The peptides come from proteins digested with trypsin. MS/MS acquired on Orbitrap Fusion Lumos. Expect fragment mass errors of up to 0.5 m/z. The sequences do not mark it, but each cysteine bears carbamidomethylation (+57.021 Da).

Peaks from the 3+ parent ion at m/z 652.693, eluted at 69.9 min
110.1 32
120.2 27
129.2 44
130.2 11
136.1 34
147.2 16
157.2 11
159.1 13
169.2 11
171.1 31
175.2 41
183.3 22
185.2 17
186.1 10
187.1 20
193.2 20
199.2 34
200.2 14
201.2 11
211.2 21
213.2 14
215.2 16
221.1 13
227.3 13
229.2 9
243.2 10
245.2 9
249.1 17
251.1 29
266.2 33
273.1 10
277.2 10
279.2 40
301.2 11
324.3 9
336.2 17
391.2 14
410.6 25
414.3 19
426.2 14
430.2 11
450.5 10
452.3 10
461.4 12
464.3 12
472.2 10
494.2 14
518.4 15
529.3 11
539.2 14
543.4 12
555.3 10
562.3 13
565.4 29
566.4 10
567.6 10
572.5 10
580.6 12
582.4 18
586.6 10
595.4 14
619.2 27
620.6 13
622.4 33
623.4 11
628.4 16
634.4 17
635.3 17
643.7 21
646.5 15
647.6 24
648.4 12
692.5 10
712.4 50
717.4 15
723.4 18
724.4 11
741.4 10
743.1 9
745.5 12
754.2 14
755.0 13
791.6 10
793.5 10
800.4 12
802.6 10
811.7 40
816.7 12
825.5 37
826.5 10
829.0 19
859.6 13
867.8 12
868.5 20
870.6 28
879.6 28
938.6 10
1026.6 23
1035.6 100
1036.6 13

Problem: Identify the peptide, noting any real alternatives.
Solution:
  TPTGDAIHKPLIFTFAAR - secure, 99%

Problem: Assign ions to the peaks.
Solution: 110.1 Imm-H, 120.2 Imm-F, 157.2 y1-18, 171.1 a2, 175.2 y1, 199.2 b2, 461.4 b9^2, 464.3 y4, 472.2 b5, 518.4 y9^2, 543.4 b6, 565.4 y5, 582.4 y10^2, 712.4 y6, 743.1 y13^2, 811.7 b15-18^2, 825.5 y7, 826.5 y7 iso1, 829.0 y15^2, 879.6 y16^2, 938.6 y8, 1035.6 y9, 1036.6 y9 iso1